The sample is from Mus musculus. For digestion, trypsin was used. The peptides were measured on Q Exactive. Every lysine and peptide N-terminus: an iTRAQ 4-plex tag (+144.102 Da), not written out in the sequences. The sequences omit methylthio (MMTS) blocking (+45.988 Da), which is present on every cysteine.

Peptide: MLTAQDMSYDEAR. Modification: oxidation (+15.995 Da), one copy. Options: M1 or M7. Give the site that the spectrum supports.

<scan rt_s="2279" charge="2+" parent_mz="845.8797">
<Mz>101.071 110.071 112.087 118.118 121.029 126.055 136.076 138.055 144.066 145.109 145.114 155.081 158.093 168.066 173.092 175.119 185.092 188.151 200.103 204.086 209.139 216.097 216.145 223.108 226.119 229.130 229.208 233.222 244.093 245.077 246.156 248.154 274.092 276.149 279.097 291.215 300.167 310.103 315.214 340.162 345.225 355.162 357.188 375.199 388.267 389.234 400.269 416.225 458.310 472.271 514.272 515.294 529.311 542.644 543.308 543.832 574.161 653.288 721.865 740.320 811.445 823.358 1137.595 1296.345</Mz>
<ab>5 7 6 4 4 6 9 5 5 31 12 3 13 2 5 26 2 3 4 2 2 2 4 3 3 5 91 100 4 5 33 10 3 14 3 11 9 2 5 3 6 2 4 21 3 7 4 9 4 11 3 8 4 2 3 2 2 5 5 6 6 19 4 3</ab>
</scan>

Localization to M7 is in line with b1 at 276.149 and b2 at 389.234; localization to M1 is not. The modification is located at M7, i.e. MLTAQDM[Oxidation]SYDEAR.

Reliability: 0.99
Annotated peaks: 246.156 (y2), 145.109 (tag ion), 175.119 (y1), 375.199 (y3), 823.358 (y7-CH4SO), 276.149 (b1), 158.093 (y1-NH3), 472.271 (b3-H2O), 248.154 (a1), 136.076 (immonium Y), 389.234 (b2), 740.320 (y6), 112.087 (immonium R-NH3), 229.130 (y2-NH3), 101.071 (immonium Q), 653.288 (y5), 357.188 (y3-H2O), 543.308 (b4-H2O)